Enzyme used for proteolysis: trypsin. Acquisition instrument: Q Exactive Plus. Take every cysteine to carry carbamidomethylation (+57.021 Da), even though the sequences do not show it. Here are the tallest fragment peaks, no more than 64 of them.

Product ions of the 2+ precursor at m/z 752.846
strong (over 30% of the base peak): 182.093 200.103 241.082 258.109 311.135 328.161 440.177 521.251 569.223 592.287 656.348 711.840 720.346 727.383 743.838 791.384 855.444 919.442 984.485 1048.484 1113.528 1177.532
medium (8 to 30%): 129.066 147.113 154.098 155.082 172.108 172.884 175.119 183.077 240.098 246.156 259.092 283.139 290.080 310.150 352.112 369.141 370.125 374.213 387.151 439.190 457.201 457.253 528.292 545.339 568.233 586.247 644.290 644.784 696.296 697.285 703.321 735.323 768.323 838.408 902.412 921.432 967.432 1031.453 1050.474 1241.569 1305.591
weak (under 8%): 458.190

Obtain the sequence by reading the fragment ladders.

Neutral mass 1503.677 Da (precursor m/z 752.846, 2+).

y series read C-terminus first; origin at water plus a proton (19.018):
y1 175.119: +156.101 = R
y2 246.156: +71.037 = A
y3 374.213: +128.057 = Q
y4 521.251: +147.038 = M(+15.99)
y5 592.287: +71.036 = A
y6 720.346: +128.059 = Q
y7 791.384: +71.038 = A
y8 919.442: +128.058 = Q
y9 1048.484: +129.042 = E
y10 1177.532: +129.048 = E
y11 1305.591: +128.059 = Q
How far from the last y ion to MH+? 199.09 = a gap consistent with A + Q

b series | from N-terminus | start H+ (1.007):
b2 200.103: +199.096 = a gap consistent with A + Q
b3 328.161: +128.058 = Q
b4 457.201: +129.040 = E
b5 586.247: +129.046 = E

These steps get as far as (199.096 Da)QEEQAQAM(+15.99)QAR, leaving the gaps open.

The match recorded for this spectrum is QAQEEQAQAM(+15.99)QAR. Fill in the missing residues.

The gap of 199.096 is QA, calculated 199.096.
The peptide's calculated mass is 1503.674 Da.

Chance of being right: 99%
Ions assigned:
175.119 y1
246.156 y2
374.213 y3
521.251 y4
592.287 y5
720.346 y6
791.384 y7
919.442 y8
1048.484 y9
1177.532 y10
1305.591 y11
200.103 b2
328.161 b3
457.201 b4
586.247 b5
457.253 y4-CH4SO
528.292 y5-CH4SO
656.348 y6-CH4SO
703.321 y6-NH3
727.383 y7-CH4SO
855.444 y8-CH4SO
902.412 y8-NH3
984.485 y9-CH4SO
1031.453 y9-NH3
1113.528 y10-CH4SO
644.290 y11-H2O^2+
644.784 y11-NH3^2+
182.093 b2-H2O
183.077 b2-NH3
310.150 b3-H2O
311.135 b3-NH3
439.190 b4-H2O
440.177 b4-NH3
568.233 b5-H2O
569.223 b5-NH3
696.296 b6-H2O
697.285 b6-NH3
768.323 b7-NH3
172.108 a2
743.838 precursor-H2O^2+
240.098 internal QE-H2O
241.082 internal EE-H2O
258.109 internal QE
259.092 internal EE
369.141 internal QEE-H2O
387.151 internal QEE
458.190 internal AQEE